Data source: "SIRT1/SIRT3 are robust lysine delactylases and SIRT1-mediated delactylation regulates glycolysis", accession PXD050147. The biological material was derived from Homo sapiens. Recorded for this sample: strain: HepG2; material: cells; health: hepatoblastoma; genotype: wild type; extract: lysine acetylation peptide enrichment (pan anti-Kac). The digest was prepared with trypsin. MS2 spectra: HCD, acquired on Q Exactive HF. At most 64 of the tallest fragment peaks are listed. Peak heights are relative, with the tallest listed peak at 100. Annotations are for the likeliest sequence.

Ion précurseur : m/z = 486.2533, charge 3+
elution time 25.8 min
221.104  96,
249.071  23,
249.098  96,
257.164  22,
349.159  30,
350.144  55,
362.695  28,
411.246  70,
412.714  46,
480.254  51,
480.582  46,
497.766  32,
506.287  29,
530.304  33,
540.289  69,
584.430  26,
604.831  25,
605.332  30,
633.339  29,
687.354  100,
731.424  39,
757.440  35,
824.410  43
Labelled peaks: 411.246 y3; 540.289 y4; 687.354 y5; 824.410 y6; 412.714 y6^2; 497.766 y7^2; 604.831 y9^2; 249.098 b2; 350.144 b3; 633.339 b5; 257.164 y2-NH3; 221.104 a2; 480.254 parent-H2O^3; 480.582 parent-NH3^3; 605.332 y9^2 13C
Leading candidate: [Gln->pyro-Glu]-QHTLK[Acetyl]HFEHVR
Reliability: almost certain, 99%
Close rivals: none
Modified residues: cyclisation to pyroglutamate on the N-terminus and acetylation on K5
Formula: C66H97N21O17
Calculated mass: 1455.7371 Da
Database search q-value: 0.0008
From protein: Amyloid-beta precursor protein (APP, P05067)
Location: 506-516
Taxon: Homo sapiens
Measured neutral mass: 1455.738 Da
Residues whose order the peaks leave open: Q1-H2, H9-R11